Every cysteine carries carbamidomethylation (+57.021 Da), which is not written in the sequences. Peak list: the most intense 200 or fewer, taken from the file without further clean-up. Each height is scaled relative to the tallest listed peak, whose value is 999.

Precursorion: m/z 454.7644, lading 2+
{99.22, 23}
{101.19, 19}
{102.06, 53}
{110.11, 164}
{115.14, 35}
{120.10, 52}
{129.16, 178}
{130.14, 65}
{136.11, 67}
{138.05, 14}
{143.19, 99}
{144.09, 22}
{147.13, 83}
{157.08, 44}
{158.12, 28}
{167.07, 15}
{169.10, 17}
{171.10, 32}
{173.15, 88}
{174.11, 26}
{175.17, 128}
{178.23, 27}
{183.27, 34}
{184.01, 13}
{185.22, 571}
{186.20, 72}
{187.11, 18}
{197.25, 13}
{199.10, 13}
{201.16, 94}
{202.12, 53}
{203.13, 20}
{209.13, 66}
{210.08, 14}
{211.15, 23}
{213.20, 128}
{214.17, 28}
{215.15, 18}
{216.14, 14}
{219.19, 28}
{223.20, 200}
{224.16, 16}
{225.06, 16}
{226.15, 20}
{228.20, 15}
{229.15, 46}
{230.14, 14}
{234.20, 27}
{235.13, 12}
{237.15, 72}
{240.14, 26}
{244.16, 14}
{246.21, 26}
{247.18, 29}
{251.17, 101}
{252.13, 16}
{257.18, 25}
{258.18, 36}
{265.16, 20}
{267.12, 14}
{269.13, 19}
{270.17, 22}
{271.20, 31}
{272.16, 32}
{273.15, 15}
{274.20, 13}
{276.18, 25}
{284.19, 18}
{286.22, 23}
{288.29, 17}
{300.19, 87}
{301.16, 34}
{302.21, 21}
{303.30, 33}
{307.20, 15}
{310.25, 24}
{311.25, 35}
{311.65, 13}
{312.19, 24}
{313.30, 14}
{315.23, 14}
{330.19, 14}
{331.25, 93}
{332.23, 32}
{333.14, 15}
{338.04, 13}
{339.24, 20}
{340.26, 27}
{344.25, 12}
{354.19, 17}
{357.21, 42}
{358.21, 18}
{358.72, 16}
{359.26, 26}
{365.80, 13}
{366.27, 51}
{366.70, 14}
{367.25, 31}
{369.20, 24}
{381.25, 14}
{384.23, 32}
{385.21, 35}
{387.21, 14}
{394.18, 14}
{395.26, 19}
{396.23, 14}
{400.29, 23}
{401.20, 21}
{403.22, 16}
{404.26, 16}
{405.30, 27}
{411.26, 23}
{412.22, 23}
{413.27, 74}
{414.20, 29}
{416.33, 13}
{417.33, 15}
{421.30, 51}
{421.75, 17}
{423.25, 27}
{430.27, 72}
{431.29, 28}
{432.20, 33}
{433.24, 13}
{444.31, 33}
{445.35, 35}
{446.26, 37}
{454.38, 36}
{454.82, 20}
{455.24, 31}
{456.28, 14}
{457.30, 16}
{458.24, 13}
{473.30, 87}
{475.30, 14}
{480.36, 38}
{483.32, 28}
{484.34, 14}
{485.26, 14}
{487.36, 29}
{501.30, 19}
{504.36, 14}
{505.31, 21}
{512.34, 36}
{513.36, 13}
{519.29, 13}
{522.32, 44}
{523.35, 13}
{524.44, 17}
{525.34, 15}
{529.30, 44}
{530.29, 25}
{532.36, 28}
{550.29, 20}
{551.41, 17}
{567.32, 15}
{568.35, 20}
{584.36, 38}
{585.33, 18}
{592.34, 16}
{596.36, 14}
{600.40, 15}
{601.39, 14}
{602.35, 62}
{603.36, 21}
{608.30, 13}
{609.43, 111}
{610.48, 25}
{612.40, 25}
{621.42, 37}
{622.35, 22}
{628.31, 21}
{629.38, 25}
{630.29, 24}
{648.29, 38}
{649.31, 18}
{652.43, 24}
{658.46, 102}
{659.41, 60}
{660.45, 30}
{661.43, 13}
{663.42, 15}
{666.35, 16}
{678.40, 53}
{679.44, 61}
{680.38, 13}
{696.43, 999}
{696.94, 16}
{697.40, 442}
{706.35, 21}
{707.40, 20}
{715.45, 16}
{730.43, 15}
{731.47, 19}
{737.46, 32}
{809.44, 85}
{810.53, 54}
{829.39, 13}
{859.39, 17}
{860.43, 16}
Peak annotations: y1 +R (175.17), y3 +FV (421.30), y4 +T (522.32), y5 +S (609.43), y6 +S (696.43), y7 +I (809.44), b2 +VI (213.20), b3 +S (300.19), y2-NH3 (257.18), y4-NH3 (505.31), y6-H2O (678.40), a2 (185.22), imm F (120.10), y4 13C (523.35), y5 13C (610.48), y7 13C (810.53)
Ranking:
#1 VISSTFVR (99%)
Modified residues: none
Elemental formula: C41H69N11O12
Monoisotopic mass: 907.5127 Da
Precursor mass error: +1.7 ppm
Matched intensity: 29%
Protein match: NurA domain-containing protein (Nmar_1242, A9A1F9)
Protein's organism: Nitrosopumilus maritimus
Observed mass: 907.514 Da
Order taken from the database: F6-V7

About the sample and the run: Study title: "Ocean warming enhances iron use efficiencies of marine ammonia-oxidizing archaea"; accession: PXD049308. Taxon: Nitrosopumilus maritimus SCM1. Sample conditions: strain: SCM1; material: whole cells; medium: trace metal clean medium with 1 mM ammonia. The protease here was trypsin. Spectra from Orbitrap Fusion. The fragment scans are low resolution (about ±0.5 m/z).